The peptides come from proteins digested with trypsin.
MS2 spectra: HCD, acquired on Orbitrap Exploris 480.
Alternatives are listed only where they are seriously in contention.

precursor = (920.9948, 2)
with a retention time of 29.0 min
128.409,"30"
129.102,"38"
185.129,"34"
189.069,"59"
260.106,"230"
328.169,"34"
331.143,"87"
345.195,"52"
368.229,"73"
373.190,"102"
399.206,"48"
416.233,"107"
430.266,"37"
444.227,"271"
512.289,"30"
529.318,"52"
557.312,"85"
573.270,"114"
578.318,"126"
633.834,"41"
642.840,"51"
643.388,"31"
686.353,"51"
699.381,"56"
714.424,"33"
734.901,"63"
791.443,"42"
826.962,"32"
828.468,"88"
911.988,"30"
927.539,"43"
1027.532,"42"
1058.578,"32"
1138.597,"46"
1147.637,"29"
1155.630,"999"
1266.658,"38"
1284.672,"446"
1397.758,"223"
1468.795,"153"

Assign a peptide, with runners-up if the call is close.
* GMALAIEPMVNAGRPSVK (confidence 99%)

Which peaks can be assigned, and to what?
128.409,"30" [unassigned]
129.102,"38" [y1-H2O]
185.129,"34" [internal AL]
189.069,"59" [b2]
260.106,"230" [b3]
328.169,"34" [internal PMV]
331.143,"87" [unassigned]
345.195,"52" [a4]
368.229,"73" [unassigned]
373.190,"102" [b4]
399.206,"48" [unassigned]
416.233,"107" [a5]
430.266,"37" [y4]
444.227,"271" [b5]
512.289,"30" [unassigned]
529.318,"52" [a6]
557.312,"85" [b6]
573.270,"114" [unassigned]
578.318,"126" [y11++]
633.834,"41" [y12-H2O++]
642.840,"51" [y12++]
643.388,"31" [y6]
686.353,"51" [b7]
699.381,"56" [y13++]
714.424,"33" [y7]
734.901,"63" [y14++]
791.443,"42" [y15++]
826.962,"32" [y16++]
828.468,"88" [y8]
911.988,"30" [precursor-H2O++]
927.539,"43" [y9]
1027.532,"42" [unassigned]
1058.578,"32" [y10]
1138.597,"46" [y11-NH3]
1147.637,"29" [unassigned]
1155.630,"999" [y11]
1266.658,"38" [y12-H2O]
1284.672,"446" [y12]
1397.758,"223" [y13]
1468.795,"153" [y14]

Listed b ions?
b2, b3, b4, b5, b6 and b7.

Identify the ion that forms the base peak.
The peak at m/z 1155.630 is y11: the last 11 residues (PMVNAGRPSVK), charge 1+.

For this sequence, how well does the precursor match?
Calc. m/z 920.9922, error +2.8 ppm.

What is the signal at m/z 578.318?
The peak at m/z 578.318 comes from y11++, that is, the last 11 residues (PMVNAGRPSVK), charge 2+.